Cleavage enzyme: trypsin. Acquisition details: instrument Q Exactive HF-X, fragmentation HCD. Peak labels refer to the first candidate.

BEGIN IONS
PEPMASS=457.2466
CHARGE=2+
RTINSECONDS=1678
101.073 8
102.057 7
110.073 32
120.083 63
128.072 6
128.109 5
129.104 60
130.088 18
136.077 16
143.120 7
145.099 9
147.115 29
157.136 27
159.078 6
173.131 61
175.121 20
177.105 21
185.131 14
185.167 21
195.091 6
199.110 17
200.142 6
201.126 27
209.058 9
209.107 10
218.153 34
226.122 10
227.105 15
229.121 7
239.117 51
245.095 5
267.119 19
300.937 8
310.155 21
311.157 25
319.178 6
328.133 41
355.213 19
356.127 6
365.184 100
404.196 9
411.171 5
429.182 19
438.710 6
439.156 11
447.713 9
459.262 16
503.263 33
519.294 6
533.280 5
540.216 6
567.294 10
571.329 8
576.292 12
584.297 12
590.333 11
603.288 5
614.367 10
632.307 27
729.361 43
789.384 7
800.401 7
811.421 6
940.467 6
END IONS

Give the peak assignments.
y6 2+ 365.184
y6 729.361
y4 503.263
a2 157.136
y5 632.307
y1 175.121
b2 185.131
y3 404.196
immonium E 102.057
y7 800.401

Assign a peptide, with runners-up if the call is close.
IAPEVNDR
Assignment confidence: very strong

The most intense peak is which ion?
m/z 365.184, ion y6 2+, the last 6 residues (PEVNDR), charge 2+.

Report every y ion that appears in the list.
y1, y3, y4, y5, y6 and y7.

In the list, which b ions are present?
b2.

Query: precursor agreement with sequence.
The theoretical m/z is 457.2405, which gives an error of +13.3 ppm.